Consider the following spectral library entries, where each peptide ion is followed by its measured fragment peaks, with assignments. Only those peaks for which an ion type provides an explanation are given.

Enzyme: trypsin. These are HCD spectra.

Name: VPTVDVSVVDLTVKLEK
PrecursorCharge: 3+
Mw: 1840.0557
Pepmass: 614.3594
peaks:
  - [129.101, 460, "y(1)-H2O"]
  - [147.112, 250, "y(1)"]
  - [169.132, 347, "a(2)"]
  - [197.127, 255, "b(2)"]
  - [280.164, 193, "b(3)-H2O"]
  - [581.332, 999, "y(16)^3+"]
  - [680.370, 238, "b(7)-H2O"]
  - [698.372, 228, "b(7)"]
  - [717.439, 387, "y(6)"]
  - [822.978, 522, "y(15)^2+"]
  - [871.500, 227, "y(16)^2+"]
  - [945.559, 684, "y(8)"]
  - [1044.611, 400, "y(9)"]
Assignment confidence: almost certain